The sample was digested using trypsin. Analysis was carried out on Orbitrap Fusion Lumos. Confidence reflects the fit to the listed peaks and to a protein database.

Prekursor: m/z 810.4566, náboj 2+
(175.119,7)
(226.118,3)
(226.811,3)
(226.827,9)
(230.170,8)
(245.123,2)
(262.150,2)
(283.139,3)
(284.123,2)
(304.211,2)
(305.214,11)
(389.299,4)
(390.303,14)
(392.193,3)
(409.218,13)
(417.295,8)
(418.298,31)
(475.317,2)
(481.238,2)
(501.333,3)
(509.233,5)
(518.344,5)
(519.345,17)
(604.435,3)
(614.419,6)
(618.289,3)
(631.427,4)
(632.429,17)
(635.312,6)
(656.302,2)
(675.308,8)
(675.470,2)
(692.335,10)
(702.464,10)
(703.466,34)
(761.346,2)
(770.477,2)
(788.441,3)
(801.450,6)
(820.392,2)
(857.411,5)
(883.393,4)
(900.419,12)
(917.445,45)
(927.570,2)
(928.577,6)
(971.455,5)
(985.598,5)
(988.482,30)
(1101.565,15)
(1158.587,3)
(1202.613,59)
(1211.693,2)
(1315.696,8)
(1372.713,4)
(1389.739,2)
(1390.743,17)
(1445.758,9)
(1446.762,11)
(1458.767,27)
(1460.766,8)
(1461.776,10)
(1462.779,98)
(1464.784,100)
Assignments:
175.119	y1 +R
262.150	y2 +S
409.218	y3 +F
635.312	y5 +PE
692.335	y6 +G
820.392	y7 +Q
917.445	y8 +P
988.482	y9 +A
1101.565	y10 +I
1202.613	y11 +T
418.298	b1 +[+304.2071]-I
519.345	b2 +T
632.429	b3 +I
703.466	b4 +A
928.577	b6 +PQ
985.598	b7 +G
1211.693	b9 +PE
245.123	y2-NH3
392.193	y3-NH3
618.289	y5-NH3
675.308	y6-NH3
900.419	y8-NH3
971.455	y9-NH3
501.333	b2-H2O
614.419	b3-H2O
390.303	a1
604.435	a3
675.470	a4
801.450	prec-H2O^2
226.118	internal-PQ
283.139	internal-PQG
284.123	internal-GPE
509.233	internal-PQGPE
656.302	internal-PQGPEF
305.214	tag ion
Proposed sequence: [+304.2071]-ITIAPQGPEFSR (confident, 99%)
Error: -1.0 ppm
Intensity explained: 51%
Backbone bonds with an ion: 10 of 11
Neutral mass: 1618.899 Da